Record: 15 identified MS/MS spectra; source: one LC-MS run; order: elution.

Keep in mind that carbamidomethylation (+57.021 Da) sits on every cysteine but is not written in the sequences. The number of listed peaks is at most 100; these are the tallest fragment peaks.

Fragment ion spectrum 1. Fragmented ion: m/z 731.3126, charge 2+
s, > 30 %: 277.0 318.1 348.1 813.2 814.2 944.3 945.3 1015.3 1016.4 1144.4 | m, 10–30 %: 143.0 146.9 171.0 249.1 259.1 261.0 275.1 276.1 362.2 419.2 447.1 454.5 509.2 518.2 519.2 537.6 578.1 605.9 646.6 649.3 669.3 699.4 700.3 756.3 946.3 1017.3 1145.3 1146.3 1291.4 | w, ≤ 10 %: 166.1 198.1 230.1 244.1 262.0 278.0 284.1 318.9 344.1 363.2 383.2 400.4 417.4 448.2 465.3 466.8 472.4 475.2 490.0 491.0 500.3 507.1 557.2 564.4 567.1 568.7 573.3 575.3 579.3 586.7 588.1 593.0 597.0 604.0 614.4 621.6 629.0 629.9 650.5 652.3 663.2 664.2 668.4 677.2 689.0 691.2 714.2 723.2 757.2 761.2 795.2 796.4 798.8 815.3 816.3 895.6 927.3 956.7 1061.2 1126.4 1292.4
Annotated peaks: 146.9 = y1, 261.0 = y2, 362.2 = y3, 509.2 = y4, 669.3 = y5, 756.3 = y6, 813.2 = y7, 944.3 = y8, 1015.3 = y9, 1144.4 = y10, 1291.4 = y11, 171.0 = b2, 318.1 = b3, 447.1 = b4, 518.2 = b5, 649.3 = b6, 244.1 = y2-NH3, 344.1 = y3-H2O, 652.3 = y5-NH3, 795.2 = y7-H2O, 927.3 = y8-NH3, 1126.4 = y10-H2O, 500.3 = b5-H2O, 143.0 = a2, 419.2 = a4, 757.2 = y6 isotope, 814.2 = y7 isotope, 945.3 = y8 isotope, 1016.4 = y9 isotope, 1145.3 = y10 isotope, 1292.4 = y11 isotope
Candidates:
#1 AVM(+15.99)EAMGSCFTNK 0.99
PTMs: oxidation on M3 | Matched intensity: 53% | Cleavages seen: 11 of 12 | Residues whose order the peaks leave open: A1-V2

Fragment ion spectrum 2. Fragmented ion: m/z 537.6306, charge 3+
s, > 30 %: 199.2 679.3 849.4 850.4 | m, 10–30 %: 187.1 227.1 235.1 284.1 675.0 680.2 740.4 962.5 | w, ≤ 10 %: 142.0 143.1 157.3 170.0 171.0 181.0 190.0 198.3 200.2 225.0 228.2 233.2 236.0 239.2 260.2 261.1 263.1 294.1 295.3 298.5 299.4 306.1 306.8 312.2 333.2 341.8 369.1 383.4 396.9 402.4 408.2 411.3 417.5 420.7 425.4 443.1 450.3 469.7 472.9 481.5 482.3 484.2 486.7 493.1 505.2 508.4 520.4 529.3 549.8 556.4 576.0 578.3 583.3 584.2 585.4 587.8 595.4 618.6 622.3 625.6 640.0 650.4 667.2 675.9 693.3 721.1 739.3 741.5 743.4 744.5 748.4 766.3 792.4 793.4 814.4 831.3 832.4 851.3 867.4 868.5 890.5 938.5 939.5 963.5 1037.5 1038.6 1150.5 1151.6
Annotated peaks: 260.2 = y2, 199.2 = y3^2+, 484.2 = y4, 583.3 = y5, 739.3 = y7, 867.4 = y8, 938.5 = y9, 1037.5 = y10, 675.0 = y13^2+, 740.4 = y14^2+, 263.1 = b2, 235.1 = a2, 284.1 = y8-H2O^3+ or y8-NH3^3+, 1038.6 = y10 isotope
Candidates:
#1 MMPTIVAQGVVSHIK 0.99
PTMs: none | Matched intensity: 23% | Cleavages seen: 10 of 14 | Residues whose order the peaks leave open: P3-I5, G9-V10, I14-K15

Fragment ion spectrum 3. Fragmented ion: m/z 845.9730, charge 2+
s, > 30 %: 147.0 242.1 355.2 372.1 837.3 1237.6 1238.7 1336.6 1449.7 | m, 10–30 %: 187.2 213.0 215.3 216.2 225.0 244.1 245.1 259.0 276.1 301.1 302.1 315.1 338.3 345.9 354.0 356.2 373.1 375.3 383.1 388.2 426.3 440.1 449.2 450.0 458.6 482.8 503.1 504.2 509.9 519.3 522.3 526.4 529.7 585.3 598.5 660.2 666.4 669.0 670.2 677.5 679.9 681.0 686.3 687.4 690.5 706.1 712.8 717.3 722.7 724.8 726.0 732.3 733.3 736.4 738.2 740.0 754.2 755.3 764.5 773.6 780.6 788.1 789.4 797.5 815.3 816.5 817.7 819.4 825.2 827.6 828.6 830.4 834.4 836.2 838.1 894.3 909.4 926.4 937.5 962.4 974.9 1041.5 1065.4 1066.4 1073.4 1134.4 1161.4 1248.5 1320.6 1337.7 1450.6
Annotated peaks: 147.0 = y1, 690.5 = y6, 1065.4 = y9, 1237.6 = y11, 1336.6 = y12, 669.0 = y12^2+, 1449.7 = y13, 789.4 = y14^2+, 242.1 = b2, 355.2 = b3, 225.0 = b2-NH3, 426.3 = a4, 1238.7 = y11 isotope, 1337.7 = y12 isotope, 1450.6 = y13 isotope
Candidates:
#1 IQIVGDDLFVTNTKK 0.99
PTMs: none | Matched intensity: 25% | Cleavages seen: 7 of 14 | Residues whose order the peaks leave open: G5-D6, D7-F9, V10-K14

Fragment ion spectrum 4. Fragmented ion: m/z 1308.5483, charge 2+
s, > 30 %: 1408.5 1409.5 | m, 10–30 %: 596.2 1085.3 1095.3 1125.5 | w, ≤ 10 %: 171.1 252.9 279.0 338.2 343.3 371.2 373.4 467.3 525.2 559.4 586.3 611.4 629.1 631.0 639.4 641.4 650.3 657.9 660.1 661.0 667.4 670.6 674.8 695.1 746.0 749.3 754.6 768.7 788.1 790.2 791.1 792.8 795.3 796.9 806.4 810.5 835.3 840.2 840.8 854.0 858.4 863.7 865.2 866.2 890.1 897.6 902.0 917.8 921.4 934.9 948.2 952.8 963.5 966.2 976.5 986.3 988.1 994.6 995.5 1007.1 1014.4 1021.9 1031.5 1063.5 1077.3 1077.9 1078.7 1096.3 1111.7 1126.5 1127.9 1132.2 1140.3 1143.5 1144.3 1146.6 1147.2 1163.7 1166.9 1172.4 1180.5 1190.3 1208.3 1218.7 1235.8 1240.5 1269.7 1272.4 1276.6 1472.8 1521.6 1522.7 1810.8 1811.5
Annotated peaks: 338.2 = y2, 467.3 = y3, 596.2 = y4, 667.4 = y5, 795.3 = y6, 866.2 = y7, 994.6 = y8, 1125.5 = y9, 1240.5 = y10, 1408.5 = y12, 1521.6 = y13, 1810.8 = y15, 171.1 = b2, 806.4 = b7, 966.2 = b8, 1095.3 = b9, 1208.3 = b10, 650.3 = y5-NH3, 1077.3 = b9-H2O, 1190.3 = b10-H2O, 1180.5 = a10, 995.5 = y8 isotope, 1096.3 = b9 isotope, 1126.5 = y9 isotope, 1409.5 = y12 isotope, 1522.7 = y13 isotope
Candidates:
#1 LGTEM(+15.99)EECEIPADMQAQAEEYR 0.99
PTMs: oxidation on M5 | Matched intensity: 52% | Cleavages seen: 14 of 21 | Residues whose order the peaks leave open: L1-G2, T3-E7, P11-A12, Y21-R22

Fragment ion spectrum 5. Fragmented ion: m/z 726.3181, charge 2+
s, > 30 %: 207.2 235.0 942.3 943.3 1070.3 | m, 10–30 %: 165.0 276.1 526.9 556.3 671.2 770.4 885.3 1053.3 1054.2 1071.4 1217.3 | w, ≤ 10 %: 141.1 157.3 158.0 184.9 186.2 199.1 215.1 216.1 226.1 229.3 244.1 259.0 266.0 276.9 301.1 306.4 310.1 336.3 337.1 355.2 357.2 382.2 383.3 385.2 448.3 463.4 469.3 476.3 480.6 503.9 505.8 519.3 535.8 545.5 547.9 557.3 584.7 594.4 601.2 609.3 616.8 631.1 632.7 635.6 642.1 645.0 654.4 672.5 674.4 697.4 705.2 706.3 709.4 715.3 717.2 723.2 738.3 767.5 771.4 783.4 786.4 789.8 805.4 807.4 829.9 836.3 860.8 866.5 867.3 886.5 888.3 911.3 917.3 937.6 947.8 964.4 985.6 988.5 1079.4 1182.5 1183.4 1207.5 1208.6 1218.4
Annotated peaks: 469.3 = y3, 556.3 = y4, 671.2 = y5, 770.4 = y6, 885.3 = y7, 942.3 = y8, 1070.3 = y9, 1217.3 = y10, 235.0 = b2, 382.2 = b3, 158.0 = y1-NH3, 867.3 = y7-H2O, 1053.3 = y9-NH3, 526.9 = y9-H2O^2+, 207.2 = a2, 557.3 = y4 isotope, 771.4 = y6 isotope, 886.5 = y7 isotope, 943.3 = y8 isotope, 1054.2 = y9-NH3 isotope, 1071.4 = y9 isotope, 1218.4 = y10 isotope
Candidates:
#1 SFFQGDVDSYMR 0.99
PTMs: none | Matched intensity: 53% | Cleavages seen: 8 of 11 | Residues whose order the peaks leave open: S1-F2, Y10-R12

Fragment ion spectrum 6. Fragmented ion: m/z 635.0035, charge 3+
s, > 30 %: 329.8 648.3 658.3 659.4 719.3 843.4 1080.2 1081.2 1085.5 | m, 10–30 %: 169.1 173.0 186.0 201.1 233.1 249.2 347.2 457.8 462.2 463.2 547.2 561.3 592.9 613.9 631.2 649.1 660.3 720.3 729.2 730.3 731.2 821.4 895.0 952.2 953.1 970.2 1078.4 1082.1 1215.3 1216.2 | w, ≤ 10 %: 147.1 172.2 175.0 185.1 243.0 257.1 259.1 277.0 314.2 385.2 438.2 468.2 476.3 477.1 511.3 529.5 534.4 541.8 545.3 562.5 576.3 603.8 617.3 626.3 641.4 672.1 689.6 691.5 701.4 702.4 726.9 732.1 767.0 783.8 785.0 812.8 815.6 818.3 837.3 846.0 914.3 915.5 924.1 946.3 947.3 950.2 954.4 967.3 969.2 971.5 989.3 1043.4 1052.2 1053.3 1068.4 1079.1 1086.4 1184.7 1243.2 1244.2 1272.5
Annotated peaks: 175.0 = y1, 347.2 = y3, 476.3 = y4, 547.2 = y5, 648.3 = y6, 719.3 = y7, 818.3 = y8, 631.2 = b5, 730.3 = b6, 843.4 = b7, 971.5 = b9, 1085.5 = b10, 1184.7 = b11, 592.9 = b11^2+, 259.1 = y2-NH3, 243.0 = b2-H2O, 233.1 = a2, 457.8 = y9-H2O^2+ or b8^2+, 701.4 = y14^2+ or y7-H2O, 649.1 = y6 isotope, 720.3 = y7 isotope, 1086.4 = b10 isotope
Candidates:
#1 YPELQVIAGNVATAEATR 0.99
PTMs: none | Matched intensity: 30% | Cleavages seen: 11 of 17 | Residues whose order the peaks leave open: Y1-Q5, A8-G9, A16-T17

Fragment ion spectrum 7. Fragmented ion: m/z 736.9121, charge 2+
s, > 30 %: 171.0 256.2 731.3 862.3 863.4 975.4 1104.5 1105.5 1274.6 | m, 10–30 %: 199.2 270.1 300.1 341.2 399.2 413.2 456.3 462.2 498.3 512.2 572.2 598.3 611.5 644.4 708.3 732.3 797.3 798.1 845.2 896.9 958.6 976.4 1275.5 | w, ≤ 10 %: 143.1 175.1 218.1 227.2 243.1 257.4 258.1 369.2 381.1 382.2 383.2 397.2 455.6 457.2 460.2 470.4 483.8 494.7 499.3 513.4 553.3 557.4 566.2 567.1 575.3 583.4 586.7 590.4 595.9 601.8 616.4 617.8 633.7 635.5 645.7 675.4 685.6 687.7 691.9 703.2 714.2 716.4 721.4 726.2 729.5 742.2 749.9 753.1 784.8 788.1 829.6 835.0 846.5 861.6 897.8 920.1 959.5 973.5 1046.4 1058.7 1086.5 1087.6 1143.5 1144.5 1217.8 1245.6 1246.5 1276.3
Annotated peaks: 175.1 = y1, 456.3 = y4, 557.4 = y5, 644.4 = y6, 731.3 = y7, 862.3 = y8, 975.4 = y9, 1104.5 = y10, 1274.6 = y12, 199.2 = b2, 256.2 = b3, 369.2 = b4, 498.3 = b5, 611.5 = b6, 829.6 = b8, 270.1 = y2-H2O, 171.0 = a2, 470.4 = a5, 583.4 = a6, 341.2 = a4 or y3-H2O, 457.2 = y4 isotope, 499.3 = b5 isotope, 732.3 = y7 isotope, 863.4 = y8 isotope, 976.4 = y9 isotope, 1105.5 = y10 isotope, 1275.5 = y12 isotope
Candidates:
#1 VVGLEIMSSTPALR 0.99
PTMs: none | Matched intensity: 57% | Cleavages seen: 10 of 13 | Residues whose order the peaks leave open: P11-L13

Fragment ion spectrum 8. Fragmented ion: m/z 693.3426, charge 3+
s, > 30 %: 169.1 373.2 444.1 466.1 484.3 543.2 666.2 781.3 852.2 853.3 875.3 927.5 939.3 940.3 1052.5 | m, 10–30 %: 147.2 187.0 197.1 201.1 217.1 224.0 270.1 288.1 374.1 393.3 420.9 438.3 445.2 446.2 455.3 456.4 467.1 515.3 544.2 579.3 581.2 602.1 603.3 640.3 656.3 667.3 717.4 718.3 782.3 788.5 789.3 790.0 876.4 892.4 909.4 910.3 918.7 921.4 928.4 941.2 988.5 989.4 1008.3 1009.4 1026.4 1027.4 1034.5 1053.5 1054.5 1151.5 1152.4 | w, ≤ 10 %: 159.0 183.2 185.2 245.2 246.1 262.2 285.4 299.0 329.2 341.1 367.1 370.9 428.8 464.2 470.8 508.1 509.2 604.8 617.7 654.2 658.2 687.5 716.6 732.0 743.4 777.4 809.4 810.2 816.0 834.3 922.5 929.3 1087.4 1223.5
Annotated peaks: 147.2 = y1, 246.1 = y2, 393.3 = y3, 197.1 = y3^2+, 508.1 = y4, 579.3 = y5, 666.2 = y6, 781.3 = y7, 852.2 = y8, 939.3 = y9, 1052.5 = y10, 1151.5 = y11, 187.0 = b2, 288.1 = b3, 484.3 = b5, 581.2 = b6, 428.8 = b8^2+, 927.5 = b9, 464.2 = b9^2+, 1026.4 = b10, 921.4 = y9-H2O, 367.1 = b4-H2O, 466.1 = b5-H2O, 909.4 = b9-H2O, 604.8 = b12-H2O^2+, 640.3 = b13-H2O^2+, 159.0 = a2, 687.5 = p-H2O^3+, 667.3 = y6 isotope, 782.3 = y7 isotope, 853.3 = y8 isotope, 922.5 = y9-H2O isotope, 928.4 = b9 isotope, 940.3 = y9 isotope, 1053.5 = y10 isotope
Candidates:
#1 EGTPVPFQAVLSADSADM(+15.99)VK 0.99
PTMs: oxidation on M18 | Matched intensity: 47% | Cleavages seen: 16 of 19 | Residues whose order the peaks leave open: E1-G2, P4-V5, F7-Q8

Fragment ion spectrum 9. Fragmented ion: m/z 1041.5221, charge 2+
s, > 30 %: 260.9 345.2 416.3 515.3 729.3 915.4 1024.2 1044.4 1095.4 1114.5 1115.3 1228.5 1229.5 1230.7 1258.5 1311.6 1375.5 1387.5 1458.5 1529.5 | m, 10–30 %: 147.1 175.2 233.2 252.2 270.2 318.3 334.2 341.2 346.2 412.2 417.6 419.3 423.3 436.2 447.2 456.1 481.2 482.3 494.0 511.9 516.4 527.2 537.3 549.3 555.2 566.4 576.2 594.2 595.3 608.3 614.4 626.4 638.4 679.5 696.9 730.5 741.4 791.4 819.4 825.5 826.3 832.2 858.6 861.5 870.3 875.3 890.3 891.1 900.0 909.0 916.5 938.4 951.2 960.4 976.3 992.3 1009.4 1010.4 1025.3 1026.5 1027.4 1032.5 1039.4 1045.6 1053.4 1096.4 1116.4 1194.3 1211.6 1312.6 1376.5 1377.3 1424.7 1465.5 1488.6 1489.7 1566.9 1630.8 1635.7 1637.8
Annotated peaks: 175.2 = y1, 345.2 = y3, 416.3 = y4, 515.3 = y5, 614.4 = y6, 729.3 = y7, 915.4 = y9, 1114.5 = y11, 1228.5 = y12, 1375.5 = y13, 1488.6 = y14, 1635.7 = y15, 260.9 = b2, 318.3 = b3, 447.2 = b4, 594.2 = b5, 1039.4 = b9, 1026.5 = y10-NH3, 576.2 = b5-H2O, 951.2 = b8-NH3, 233.2 = a2, 826.3 = a7, 1032.5 = p-H2O^2+, 516.4 = y5 isotope, 916.5 = y9 isotope, 1027.4 = y10-NH3 isotope, 1115.3 = y11 isotope, 1229.5 = y12 isotope, 1376.5 = y13 isotope, 1489.7 = y14 isotope
Candidates:
#1 IFGEFLM(+15.99)NAQGEDVVAGIR 0.99
PTMs: oxidation on M7 | Matched intensity: 43% | Cleavages seen: 15 of 18 | Residues whose order the peaks leave open: I1-F2, G11-E12, G17-I18

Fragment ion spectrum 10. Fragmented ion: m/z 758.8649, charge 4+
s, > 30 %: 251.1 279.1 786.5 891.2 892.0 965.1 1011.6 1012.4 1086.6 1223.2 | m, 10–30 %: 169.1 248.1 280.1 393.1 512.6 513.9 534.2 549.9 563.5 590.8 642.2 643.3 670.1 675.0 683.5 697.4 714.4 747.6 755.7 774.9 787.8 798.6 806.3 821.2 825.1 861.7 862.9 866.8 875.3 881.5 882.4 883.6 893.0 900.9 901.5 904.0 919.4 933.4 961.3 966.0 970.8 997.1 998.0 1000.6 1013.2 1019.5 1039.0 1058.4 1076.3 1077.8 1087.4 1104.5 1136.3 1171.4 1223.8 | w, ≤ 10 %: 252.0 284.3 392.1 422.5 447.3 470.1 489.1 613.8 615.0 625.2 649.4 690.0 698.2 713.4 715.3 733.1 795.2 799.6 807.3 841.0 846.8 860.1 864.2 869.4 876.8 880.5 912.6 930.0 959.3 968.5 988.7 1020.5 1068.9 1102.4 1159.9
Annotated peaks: 248.1 = y2, 447.3 = y4, 534.2 = y5, 697.4 = y6, 961.3 = y8, 1076.3 = y9, 806.3 = y13^2+, 891.2 = y15^2+, 965.1 = y16^2+, 1000.6 = y17^2+, 1086.6 = y19^2+, 1136.3 = y20^2+, 1223.2 = y22^2+, 279.1 = b2, 392.1 = b3, 489.1 = b4, 1104.5 = b11, 251.1 = a2, 698.2 = y6 isotope
Candidates:
#1 MFIPVSSVGDAFGLTRDYDYTYSQATK 0.99
PTMs: none | Matched intensity: 30% | Cleavages seen: 16 of 26 | Residues whose order the peaks leave open: M1-F2, G9-D10, G13-L14, T15-Y18, Y20-T21, Q24-A25, T26-K27

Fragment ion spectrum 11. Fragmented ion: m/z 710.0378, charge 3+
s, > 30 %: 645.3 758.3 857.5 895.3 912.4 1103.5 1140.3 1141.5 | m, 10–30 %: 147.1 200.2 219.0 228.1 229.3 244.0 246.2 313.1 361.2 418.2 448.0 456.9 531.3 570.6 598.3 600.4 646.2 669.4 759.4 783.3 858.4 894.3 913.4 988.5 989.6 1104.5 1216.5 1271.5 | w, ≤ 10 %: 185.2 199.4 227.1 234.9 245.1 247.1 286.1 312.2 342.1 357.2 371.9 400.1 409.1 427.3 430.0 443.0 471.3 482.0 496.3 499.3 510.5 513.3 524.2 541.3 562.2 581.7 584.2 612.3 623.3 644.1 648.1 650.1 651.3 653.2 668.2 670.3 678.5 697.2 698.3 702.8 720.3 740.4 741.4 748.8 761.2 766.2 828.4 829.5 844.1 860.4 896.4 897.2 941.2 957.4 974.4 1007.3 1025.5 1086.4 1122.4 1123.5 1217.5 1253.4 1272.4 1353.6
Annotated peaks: 147.1 = y1, 246.2 = y2, 361.2 = y3, 418.2 = y4, 531.3 = y5, 645.3 = y6, 758.3 = y7, 857.5 = y8, 988.5 = y9, 1103.5 = y10, 1216.5 = y11, 313.1 = b3, 541.3 = b5, 598.3 = b6, 669.4 = b7, 783.3 = b8, 912.4 = b9, 1025.5 = b10, 1140.3 = b11, 570.6 = b11^2+, 1271.5 = b12, 228.1 = y2-H2O, 400.1 = y4-H2O, 740.4 = y7-H2O, 524.2 = b5-NH3, 895.3 = b9-NH3, 1353.6 = b13-NH3, 513.3 = b10^2+ or y5-H2O, 766.2 = y14^2+ or b8-NH3, 646.2 = y6 isotope, 670.3 = b7 isotope, 759.4 = y7 isotope, 858.4 = y8 isotope, 896.4 = b9-NH3 isotope, 913.4 = b9 isotope, 989.6 = y9 isotope, 1104.5 = y10 isotope, 1141.5 = b11 isotope, 1217.5 = y11 isotope, 1272.4 = b12 isotope
Candidates:
#1 QAILDGANEIDMVINIGDVK 0.99
PTMs: none | Matched intensity: 64% | Cleavages seen: 16 of 19 | Residues whose order the peaks leave open: Q1-I3, L4-D5

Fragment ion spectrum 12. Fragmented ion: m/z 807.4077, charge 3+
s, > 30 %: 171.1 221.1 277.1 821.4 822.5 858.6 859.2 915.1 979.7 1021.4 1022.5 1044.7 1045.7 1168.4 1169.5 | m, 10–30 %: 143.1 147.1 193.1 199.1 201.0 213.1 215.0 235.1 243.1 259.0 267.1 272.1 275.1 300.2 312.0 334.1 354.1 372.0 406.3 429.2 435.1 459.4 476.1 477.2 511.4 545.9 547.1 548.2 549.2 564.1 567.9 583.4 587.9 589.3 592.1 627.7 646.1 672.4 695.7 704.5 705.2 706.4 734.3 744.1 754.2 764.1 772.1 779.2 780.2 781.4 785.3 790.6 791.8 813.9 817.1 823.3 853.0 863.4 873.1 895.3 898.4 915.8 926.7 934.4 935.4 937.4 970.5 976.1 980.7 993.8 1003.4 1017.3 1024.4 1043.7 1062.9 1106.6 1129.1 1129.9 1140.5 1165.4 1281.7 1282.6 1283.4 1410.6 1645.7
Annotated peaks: 147.1 = y1, 275.1 = y2, 406.3 = y3, 821.4 = y7, 934.4 = y8, 1021.4 = y9, 511.4 = y9^2+, 1168.4 = y10, 1281.7 = y11, 706.4 = y12^2+, 858.6 = y15^2+, 915.1 = y16^2+, 979.7 = y17^2+, 221.1 = b2, 334.1 = b3, 592.1 = b5, 705.2 = b6, 863.4 = b8, 744.1 = b13^2+, 193.1 = a2, 822.5 = y7 isotope, 935.4 = y8 isotope, 1022.5 = y9 isotope, 1169.5 = y10 isotope, 1282.6 = y11 isotope
Candidates:
#1 YGLEELASFELFSIGTEQMKK 0.99
PTMs: none | Matched intensity: 39% | Cleavages seen: 15 of 20 | Residues whose order the peaks leave open: Y1-G2, A7-S8, G15-Q18

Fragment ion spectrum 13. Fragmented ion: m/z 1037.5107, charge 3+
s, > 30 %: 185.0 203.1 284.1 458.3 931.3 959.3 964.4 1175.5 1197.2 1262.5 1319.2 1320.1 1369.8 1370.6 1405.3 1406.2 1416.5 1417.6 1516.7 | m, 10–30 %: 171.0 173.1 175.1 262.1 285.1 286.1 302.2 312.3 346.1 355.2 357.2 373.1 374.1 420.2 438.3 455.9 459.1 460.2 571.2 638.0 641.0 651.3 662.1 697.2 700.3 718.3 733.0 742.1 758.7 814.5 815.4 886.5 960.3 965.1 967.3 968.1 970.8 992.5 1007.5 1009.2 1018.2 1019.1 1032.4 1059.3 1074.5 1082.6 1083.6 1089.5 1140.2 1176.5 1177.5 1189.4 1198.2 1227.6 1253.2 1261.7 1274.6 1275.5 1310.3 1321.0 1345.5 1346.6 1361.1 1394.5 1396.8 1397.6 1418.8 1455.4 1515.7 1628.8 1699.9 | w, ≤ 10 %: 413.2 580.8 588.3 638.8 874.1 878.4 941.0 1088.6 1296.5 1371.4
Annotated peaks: 262.1 = y2, 458.3 = y4, 959.3 = y8, 1088.6 = y9, 1175.5 = y10, 588.3 = y10^2+, 1274.6 = y11, 638.0 = y11^2+, 1345.5 = y12, 1416.5 = y13, 1515.7 = y14, 758.7 = y14^2+, 1628.8 = y15, 1699.9 = y16, 886.5 = y17^2+, 1018.2 = y19^2+, 1082.6 = y20^2+, 1140.2 = y21^2+, 1197.2 = y22^2+, 1319.2 = y24^2+, 1369.8 = y25^2+, 1405.3 = y26^2+, 203.1 = b2, 302.2 = b3, 373.1 = b4, 718.3 = b7, 742.1 = b14^2+, 185.0 = b2-H2O, 284.1 = b3-H2O, 355.2 = b4-H2O, 700.3 = b7-H2O, 1059.3 = b10-NH3, 1394.5 = b13-NH3, 175.1 = a2, 571.2 = y5 or b6-H2O, 1261.7 = y23^2+ or b24-H2O^2+, 459.1 = y4 isotope, 960.3 = y8 isotope, 1176.5 = y10 isotope, 1275.5 = y11 isotope, 1346.6 = y12 isotope, 1417.6 = y13 isotope
Candidates:
#1 TTVATDENDETYAAIVAAVSEEMKLPVDK 0.99
PTMs: none | Matched intensity: 53% | Cleavages seen: 20 of 28 | Residues whose order the peaks leave open: D6-E7, T11-Y12, E22-L25, P26-V27, D28-K29

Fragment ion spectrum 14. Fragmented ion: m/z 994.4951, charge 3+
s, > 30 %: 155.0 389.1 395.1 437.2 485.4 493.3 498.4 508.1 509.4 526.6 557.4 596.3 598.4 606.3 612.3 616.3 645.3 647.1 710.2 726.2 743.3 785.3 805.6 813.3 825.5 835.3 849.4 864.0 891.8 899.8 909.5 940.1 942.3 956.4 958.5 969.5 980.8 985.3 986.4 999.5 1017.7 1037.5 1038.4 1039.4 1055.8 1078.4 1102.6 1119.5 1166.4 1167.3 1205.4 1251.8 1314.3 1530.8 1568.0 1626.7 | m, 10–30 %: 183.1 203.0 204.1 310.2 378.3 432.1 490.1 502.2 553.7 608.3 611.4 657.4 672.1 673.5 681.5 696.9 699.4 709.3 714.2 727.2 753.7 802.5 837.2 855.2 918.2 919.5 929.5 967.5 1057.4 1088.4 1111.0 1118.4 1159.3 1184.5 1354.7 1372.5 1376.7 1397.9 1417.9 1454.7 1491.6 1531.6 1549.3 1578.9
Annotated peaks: 395.1 = y3, 508.1 = y4, 849.4 = y7, 1037.5 = y9, 1166.4 = y10, 657.4 = y11^2+, 999.5 = y18^2+, 1055.8 = y19^2+, 1119.5 = y20^2+, 985.3 = b10, 835.3 = b17^2+, 967.5 = b10-H2O, 986.4 = b10 isotope, 1167.3 = y10 isotope
Candidates:
#1 LGANAVAM(+15.99)QLPIGAEDTFEGMIDLLTM(+15.99)K 0.90
PTMs: oxidation on M8 and oxidation on M27 | Matched intensity: 21% | Cleavages seen: 9 of 27 | Residues whose order the peaks leave open: L1-M8, P11-T17, G20-M21, I22-L24, T26-K28

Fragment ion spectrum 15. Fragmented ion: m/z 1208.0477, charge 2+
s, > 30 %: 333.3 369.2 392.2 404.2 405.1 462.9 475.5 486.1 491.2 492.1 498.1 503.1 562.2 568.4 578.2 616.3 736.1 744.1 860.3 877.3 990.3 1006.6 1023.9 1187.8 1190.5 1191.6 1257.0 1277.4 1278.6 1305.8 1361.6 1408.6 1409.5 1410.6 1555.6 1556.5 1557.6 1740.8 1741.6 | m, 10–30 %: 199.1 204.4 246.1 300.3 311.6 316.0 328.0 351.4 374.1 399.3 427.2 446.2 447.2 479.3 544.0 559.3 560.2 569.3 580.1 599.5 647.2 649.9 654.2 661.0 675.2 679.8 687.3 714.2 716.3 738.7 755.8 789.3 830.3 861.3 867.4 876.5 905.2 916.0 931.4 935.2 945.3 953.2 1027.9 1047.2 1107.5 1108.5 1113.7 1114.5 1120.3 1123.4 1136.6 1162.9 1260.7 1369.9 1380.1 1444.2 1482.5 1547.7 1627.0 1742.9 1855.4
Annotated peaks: 333.3 = y3, 404.2 = y4, 503.1 = y5, 616.3 = y6, 687.3 = y7, 931.4 = y9, 1190.5 = y11, 1277.4 = y12, 1408.6 = y13, 1555.6 = y14, 1740.8 = y16, 392.2 = b3, 491.2 = b4, 562.2 = b5, 675.2 = b6, 789.3 = b7, 860.3 = b8, 374.1 = b3-H2O, 544.0 = b5-H2O, 1120.3 = b10-H2O, 647.2 = a6, 492.1 = b4 isotope, 1278.6 = y12 isotope, 1409.5 = y13 isotope, 1556.5 = y14 isotope, 1741.6 = y16 isotope
Candidates:
#1 DM(+15.99)EVALNAFMSCVEDALVAGEK 0.99
PTMs: oxidation on M2 | Matched intensity: 35% | Cleavages seen: 15 of 21 | Residues whose order the peaks leave open: D1-E3, C12-V13, E14-D15, G20-K22

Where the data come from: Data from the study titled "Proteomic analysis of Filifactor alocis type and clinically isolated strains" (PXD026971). In terms of species, the sample is from Filifactor alocis. Cleavage enzyme: trypsin. Spectra were recorded on Orbitrap Fusion using HCD fragmentation. Low-resolution MS/MS; allow 0.5 m/z on fragment masses.